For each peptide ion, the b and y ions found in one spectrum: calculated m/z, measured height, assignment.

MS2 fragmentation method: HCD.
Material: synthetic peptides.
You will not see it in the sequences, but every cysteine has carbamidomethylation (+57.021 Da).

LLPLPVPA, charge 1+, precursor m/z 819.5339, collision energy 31
187.108 | 100 y(2); 324.228 | 34 b(3); 383.229 | 31 y(4); 593.366 | 25 y(6); 227.175 | 15 b(2); 633.433 | 12 b(6);
437.312 | 10 b(4); 496.313 | 5 y(5); 286.176 | 4 y(3)

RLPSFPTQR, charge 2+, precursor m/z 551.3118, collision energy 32
832.431 | 100 y(7); 601.346 | 71 b(5); 175.119 | 60 y(1); 945.515 | 49 y(8); 927.505 | 31 b(8); 270.192 | 25 b(2);
416.719 | 22 y(7) 2+; 799.446 | 22 b(7); 501.278 | 19 y(4); 735.378 | 11 y(6); 454.277 | 10 b(4); 648.346 | 10 y(5);
303.178 | 4 y(2); 349.703 | 4 b(6) 2+; 473.261 | 3 y(8) 2+; 400.227 | 2 b(7) 2+; 404.225 | 2 y(3); 698.398 | 2 b(6)

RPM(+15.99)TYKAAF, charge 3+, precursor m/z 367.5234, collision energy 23
254.161 | 100 b(2); 166.086 | 66 y(1); 468.242 | 49 b(8) 2+; 436.255 | 33 y(4); 432.723 | 22 b(7) 2+; 599.319 | 22 y(5);
201.102 | 16 b(3) 2+; 401.197 | 10 b(3); 502.244 | 9 b(4); 665.308 | 9 b(5); 700.366 | 8 y(6); 237.123 | 7 y(2);
793.403 | 4 b(6); 300.163 | 2 y(5) 2+; 397.205 | 2 b(6) 2+; 308.160 | 1 y(3)

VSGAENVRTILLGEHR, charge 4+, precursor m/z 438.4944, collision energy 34
498.242 | 100 y(4); 611.326 | 82 y(5); 718.902 | 68 y(12) 2+; 312.178 | 62 y(2); 654.381 | 48 y(11) 2+; 724.410 | 46 y(6);
175.119 | 41 y(1); 782.931 | 39 y(14) 2+; 754.421 | 38 y(13) 2+; 187.108 | 15 b(2); 597.359 | 15 y(10) 2+; 306.167 | 14 y(5) 2+;
547.825 | 10 y(9) 2+; 441.220 | 8 y(3); 938.542 | 8 y(8); 249.625 | 7 y(4) 2+; 720.396 | 7 b(14) 2+; 362.709 | 4 y(6) 2+;
457.738 | 4 b(9) 2+; 551.301 | 4 y(15) 3+; 837.494 | 4 y(7); 156.593 | 3 y(2) 2+; 655.875 | 3 b(13) 2+; 914.469 | 3 b(9);
522.290 | 2 y(14) 3+; 1027.553 | 2 b(10)

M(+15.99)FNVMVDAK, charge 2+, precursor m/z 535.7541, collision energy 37
218.150 | 100 y(2); 333.177 | 49 y(3); 147.113 | 41 y(1); 563.286 | 40 y(5); 432.245 | 34 y(4); 295.111 | 31 b(2);
409.154 | 21 b(3); 776.397 | 21 y(7); 662.354 | 18 y(6); 508.222 | 10 b(4); 923.466 | 5 y(8); 639.263 | 1 b(5)

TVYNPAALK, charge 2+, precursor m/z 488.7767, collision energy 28
776.430 | 100 y(7); 499.324 | 29 y(5); 201.123 | 27 b(2); 613.367 | 14 y(6); 331.234 | 4 y(3); 147.113 | 3 y(1);
875.499 | 3 y(8); 260.197 | 2 y(2); 364.187 | 2 b(3); 388.719 | 2 y(7) 2+

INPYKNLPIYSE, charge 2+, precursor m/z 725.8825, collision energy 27
612.319 | 100 y(10) 2+; 235.092 | 69 y(2); 228.134 | 56 b(2); 1223.631 | 54 y(10); 608.293 | 39 y(5); 398.156 | 33 y(3);
1053.609 | 30 b(9); 616.345 | 27 b(5); 843.472 | 22 b(7); 148.060 | 16 y(1); 470.766 | 14 b(8) 2+; 1216.672 | 13 b(10);
963.515 | 7 y(8); 527.308 | 6 b(9) 2+; 730.388 | 6 b(6); 669.340 | 5 y(11) 2+; 940.525 | 5 b(8); 608.840 | 4 b(10) 2+;
721.377 | 4 y(6); 1126.578 | 4 y(9); 652.356 | 3 b(11) 2+; 325.187 | 2 b(3); 422.240 | 2 b(7) 2+; 488.250 | 2 b(4);
835.420 | 2 y(7); 1337.674 | 1 y(11)

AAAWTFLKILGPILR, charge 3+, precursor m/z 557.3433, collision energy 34
555.361 | 100 y(5); 143.081 | 73 b(2); 175.119 | 65 y(1); 668.445 | 61 y(6); 781.529 | 46 y(7); 635.916 | 35 y(11) 2+;
498.340 | 28 y(4); 909.624 | 27 y(8); 764.474 | 26 y(13) 2+; 728.956 | 21 y(12) 2+; 585.392 | 18 y(10) 2+; 455.316 | 17 y(8) 2+;
214.119 | 15 b(3); 249.674 | 13 y(4) 2+; 1022.708 | 12 y(9); 288.203 | 9 y(2); 511.858 | 8 y(9) 2+; 799.993 | 8 y(14) 2+;
401.287 | 7 y(3); 1169.777 | 7 y(10); 1002.577 | 5 b(9); 1270.825 | 5 y(11); 761.398 | 4 b(7); 278.184 | 3 y(5) 2+;
400.198 | 3 b(4); 648.314 | 3 b(6); 889.493 | 2 b(8)